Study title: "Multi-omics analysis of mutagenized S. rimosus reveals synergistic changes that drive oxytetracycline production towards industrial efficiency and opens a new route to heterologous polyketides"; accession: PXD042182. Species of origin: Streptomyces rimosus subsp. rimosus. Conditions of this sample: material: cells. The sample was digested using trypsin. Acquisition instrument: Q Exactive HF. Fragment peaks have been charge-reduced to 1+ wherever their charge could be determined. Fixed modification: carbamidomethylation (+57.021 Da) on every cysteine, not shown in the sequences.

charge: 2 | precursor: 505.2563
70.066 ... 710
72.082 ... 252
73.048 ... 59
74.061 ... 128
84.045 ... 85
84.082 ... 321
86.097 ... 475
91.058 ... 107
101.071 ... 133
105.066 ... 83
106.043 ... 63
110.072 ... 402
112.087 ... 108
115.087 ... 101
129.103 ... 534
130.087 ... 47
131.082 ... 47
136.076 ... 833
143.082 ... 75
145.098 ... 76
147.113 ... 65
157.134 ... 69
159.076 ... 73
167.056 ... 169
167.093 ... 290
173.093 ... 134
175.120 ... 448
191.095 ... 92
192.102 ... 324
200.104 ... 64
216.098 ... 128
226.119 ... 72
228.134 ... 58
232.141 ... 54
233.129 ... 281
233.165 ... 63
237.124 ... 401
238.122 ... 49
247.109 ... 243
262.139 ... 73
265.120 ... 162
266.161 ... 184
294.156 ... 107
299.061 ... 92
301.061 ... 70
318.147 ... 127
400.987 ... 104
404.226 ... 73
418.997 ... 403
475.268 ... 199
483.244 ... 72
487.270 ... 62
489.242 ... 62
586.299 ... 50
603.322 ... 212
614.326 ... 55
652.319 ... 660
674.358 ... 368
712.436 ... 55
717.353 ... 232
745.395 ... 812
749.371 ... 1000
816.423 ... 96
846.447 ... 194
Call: YTAAQAQTR
Estimated probability: 99%
Modifications: none
Elemental formula: C42H68N14O15
Explained intensity: 35%
Bond coverage: 7 of 8
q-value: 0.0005
From protein: PspA/IM30 family protein (SRIMR7_30185, A0ABY3ZD84)
Explained peaks:
136.08,imm. Y
745.40,y7+
175.12,y1+
237.12,a2+
674.36,y6+
247.11,b2-H2O+
603.32,y5+
475.27,y4+
846.45,y8+
265.12,b2+
101.07,imm. Q
74.06,imm. T
318.15,b3-H2O+
112.09,imm. R-NH3
84.05,imm. Q-NH3
404.23,y3+
586.30,y5-NH3+